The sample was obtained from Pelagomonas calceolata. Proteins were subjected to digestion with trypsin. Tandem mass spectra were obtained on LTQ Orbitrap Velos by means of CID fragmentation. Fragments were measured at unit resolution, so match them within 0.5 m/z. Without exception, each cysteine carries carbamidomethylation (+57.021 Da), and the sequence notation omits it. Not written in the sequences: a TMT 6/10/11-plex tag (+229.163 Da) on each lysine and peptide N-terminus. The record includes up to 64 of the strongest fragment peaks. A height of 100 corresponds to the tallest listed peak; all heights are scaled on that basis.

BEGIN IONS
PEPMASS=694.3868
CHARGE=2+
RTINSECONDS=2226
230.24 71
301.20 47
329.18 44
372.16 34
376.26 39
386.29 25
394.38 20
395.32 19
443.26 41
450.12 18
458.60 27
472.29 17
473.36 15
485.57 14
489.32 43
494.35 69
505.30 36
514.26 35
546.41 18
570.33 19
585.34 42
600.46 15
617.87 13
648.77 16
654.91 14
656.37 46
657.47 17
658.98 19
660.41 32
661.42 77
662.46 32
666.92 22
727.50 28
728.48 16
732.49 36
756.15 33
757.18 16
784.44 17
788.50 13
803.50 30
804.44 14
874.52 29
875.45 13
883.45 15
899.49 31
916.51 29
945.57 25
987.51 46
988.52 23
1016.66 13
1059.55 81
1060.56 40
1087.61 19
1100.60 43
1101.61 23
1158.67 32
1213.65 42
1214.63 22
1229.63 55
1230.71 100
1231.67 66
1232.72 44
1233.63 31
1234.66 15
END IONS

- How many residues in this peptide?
  Length: 10 residues.

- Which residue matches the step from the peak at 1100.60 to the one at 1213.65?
  The gap equals 113.05 and corresponds to leucine or isoleucine (L/I), which has a residue mass of 113.08.

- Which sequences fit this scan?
  VCGNQQAIIR [99%]

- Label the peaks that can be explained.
  y4 (472.29); y5 (600.46); y6 (728.48); y8 (899.49); y9 (1059.55); b1 (329.18); b2 (489.32); b3 (546.41); b4 (660.41); b5 (788.50); b6 (916.51); b7 (987.51); b8 (1100.60); b9 (1213.65); b7+i (988.52); y9+i (1060.56); b8+i (1101.61); b9+i (1214.63)